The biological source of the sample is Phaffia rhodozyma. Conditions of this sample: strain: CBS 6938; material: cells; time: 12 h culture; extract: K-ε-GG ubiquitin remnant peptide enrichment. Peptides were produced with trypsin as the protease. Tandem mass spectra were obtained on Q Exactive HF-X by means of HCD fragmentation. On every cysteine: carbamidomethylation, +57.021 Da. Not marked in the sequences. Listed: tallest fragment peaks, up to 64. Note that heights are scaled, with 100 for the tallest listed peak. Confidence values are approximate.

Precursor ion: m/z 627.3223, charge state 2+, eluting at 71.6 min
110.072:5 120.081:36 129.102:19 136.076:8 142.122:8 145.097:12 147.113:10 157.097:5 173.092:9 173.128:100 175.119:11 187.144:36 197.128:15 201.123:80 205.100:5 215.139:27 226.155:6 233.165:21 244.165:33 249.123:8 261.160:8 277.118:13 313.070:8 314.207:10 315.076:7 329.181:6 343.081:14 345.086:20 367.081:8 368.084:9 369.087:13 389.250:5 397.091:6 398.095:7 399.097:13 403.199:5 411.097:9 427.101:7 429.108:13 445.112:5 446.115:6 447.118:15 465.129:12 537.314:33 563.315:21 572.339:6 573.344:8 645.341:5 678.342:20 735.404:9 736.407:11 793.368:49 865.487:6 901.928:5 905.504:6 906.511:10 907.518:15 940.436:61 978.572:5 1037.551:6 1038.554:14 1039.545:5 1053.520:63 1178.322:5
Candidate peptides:
1) TVLFDDSSLTR, probability 0.99
Molecular formula: C54H88N14O20
Precursor mass error: +0.1 ppm
Backbone bonds with an ion: 7 of 10
Protein: E3 ubiquitin-protein ligase listerin (A0A0F7STI4)
Protein positions: 923-933
Protein's organism: Phaffia rhodozyma
Precursor neutral mass: 1252.630 Da
Interpreted peaks: 120.081 F immonium, 173.128 a2, 175.119 y1, 201.123 b2, 233.165 internal-LF-CO, 261.160 internal-LF, 314.207 b3, 389.250 y3, 563.315 y5, 678.342 y6, 793.368 y7, 940.436 y8, 1053.520 y9
Looks chimeric with: ITMGLYGATVPK/2 at m/z 625.85, with 147.113 y1, 215.139 b2, 244.165 y2, 403.199 b4, 572.339 y6, 735.404 y7, 905.504 y9